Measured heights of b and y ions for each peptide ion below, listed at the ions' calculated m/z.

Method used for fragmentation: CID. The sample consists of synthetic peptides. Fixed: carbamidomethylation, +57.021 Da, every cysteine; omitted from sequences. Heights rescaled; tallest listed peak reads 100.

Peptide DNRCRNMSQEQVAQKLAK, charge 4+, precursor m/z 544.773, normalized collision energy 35
166.1206	1	y(3)++
193.5928	1	b(3)++
218.1499	3	y(2)
230.0771	2	b(2)
230.1681	2	y(4)++
253.1692	1	y(7)+++
272.7892	1	b(6)+++
294.1974	1	y(5)++
316.4693	2	b(7)+++
329.7159	11	y(6)++
331.2340	11	y(3)
345.4800	3	b(8)+++
379.2502	7	y(7)++
386.1783	2	b(3)
388.1662	4	b(9)+++
431.1804	19	b(10)+++
443.2794	14	y(8)++
454.2466	4	y(12)+++
459.3289	14	y(4)
473.8666	14	b(11)+++
474.2003	14	b(7)++
492.2609	15	y(13)+++
506.8894	27	b(12)+++
507.8008	11	y(9)++
517.7164	50	b(8)++
530.5684	39	b(13)+++
571.8300	5	y(10)++
573.2546	9	b(14)+++
581.7457	46	b(9)++
587.3875	28	y(5)
597.6382	4	y(15)+++
615.3461	12	y(11)++
615.9529	12	b(15)+++
646.2670	84	b(10)++
653.6476	51	b(16)+++
658.4246	65	y(6)
677.3267	45	b(17)+++
687.6862	10	y(17)+++
702.3100	22	b(5)
710.2963	100	b(11)++
737.8878	7	y(13)++
757.4930	30	y(7)
759.8304	31	b(12)++
795.3490	10	b(13)++
816.3530	2	b(6)
859.3783	16	b(14)++
885.5516	3	y(8)
923.4258	4	b(15)++
947.3934	1	b(7)
1014.5942	1	y(9)
1142.6528	1	y(10)
1162.4840	1	b(9)

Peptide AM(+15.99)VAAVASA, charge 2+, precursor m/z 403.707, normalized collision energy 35
177.0870	20	y(2)
219.0798	6	b(2)
248.1241	41	y(3)
318.1482	6	b(3)
347.1925	28	y(4)
389.1853	21	b(4)
418.2296	3	y(5)
460.2224	35	b(5)
489.2667	8	y(6)
559.2908	100	b(6)
588.3351	8	y(7)
630.3279	38	b(7)
717.3600	17	b(8)
735.3705	1	y(8)

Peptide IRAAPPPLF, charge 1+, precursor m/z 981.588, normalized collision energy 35
279.1703	1	y(2)
341.2296	6	b(3)
376.2231	10	y(3)
412.2667	29	b(4)
473.2758	56	y(4)
509.3195	2	b(5)
570.3286	100	y(5)
606.3722	1	b(6)
641.3657	3	y(6)
703.4250	2	b(7)
712.4028	2	y(7)
816.5090	28	b(8)
868.5040	1	y(8)

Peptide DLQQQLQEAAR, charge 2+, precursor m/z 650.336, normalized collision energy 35
229.1183	9	b(2)
246.1561	25	y(2)
287.6508	1	y(5)++
317.1932	33	y(3)
344.1928	1	y(6)++
357.1768	21	b(3)
408.2221	2	y(7)++
446.2358	84	y(4)
472.2514	5	y(8)++
485.2354	20	b(4)
536.2807	77	y(9)++
574.2944	100	y(5)
592.8228	15	y(10)++
613.2940	39	b(5)
687.3784	91	y(6)
726.3781	63	b(6)
815.4370	74	y(7)
854.4366	37	b(7)
943.4955	98	y(8)
983.4792	27	b(8)
1054.5164	35	b(9)
1071.5542	8	y(9)
1125.5535	38	b(10)

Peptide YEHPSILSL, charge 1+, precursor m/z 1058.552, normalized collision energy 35
332.2180	1	y(3)
430.1721	19	b(3)
445.3021	1	y(4)
527.2249	1	b(4)
532.3341	1	y(5)
614.2569	7	b(5)
629.3868	59	y(6)
727.3409	43	b(6)
766.4457	36	y(7)
840.4250	100	b(7)
895.4883	1	y(8)
927.4570	45	b(8)